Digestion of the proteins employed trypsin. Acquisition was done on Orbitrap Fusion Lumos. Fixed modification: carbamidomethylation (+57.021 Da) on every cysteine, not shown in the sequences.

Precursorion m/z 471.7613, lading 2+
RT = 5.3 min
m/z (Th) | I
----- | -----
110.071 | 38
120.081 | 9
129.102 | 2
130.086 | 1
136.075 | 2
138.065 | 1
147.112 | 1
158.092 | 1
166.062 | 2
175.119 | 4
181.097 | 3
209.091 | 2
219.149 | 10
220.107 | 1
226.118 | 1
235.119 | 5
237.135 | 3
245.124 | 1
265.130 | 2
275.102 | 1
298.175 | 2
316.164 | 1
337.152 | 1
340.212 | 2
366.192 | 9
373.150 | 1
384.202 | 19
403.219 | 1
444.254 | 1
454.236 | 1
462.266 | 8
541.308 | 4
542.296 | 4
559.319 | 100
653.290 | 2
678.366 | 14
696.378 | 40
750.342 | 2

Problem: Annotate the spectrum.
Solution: y1+ +R 175.119; y4+ +SLS 462.266; y5+ +P 559.319; y6+ +H 696.378; b3+ +FVH 384.202; y1-NH3+ 158.092; y2-NH3+ 245.124; y4-H2O+ 444.254; y5-H2O+ 541.308; y5-NH3+ 542.296; y6-H2O+ 678.366; b3-H2O+ 366.192; a2+ 219.149; int HP 235.119; int VH 237.135; int PSL 298.175; imm H 110.071; imm F 120.081

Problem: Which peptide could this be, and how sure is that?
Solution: FVHPSLSR
Match probability: 99%
Could also be: nothing close

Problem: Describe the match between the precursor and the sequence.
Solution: theoretical_mz=471.7614; error=-0.3 ppm.

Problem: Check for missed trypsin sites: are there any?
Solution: Count: 0.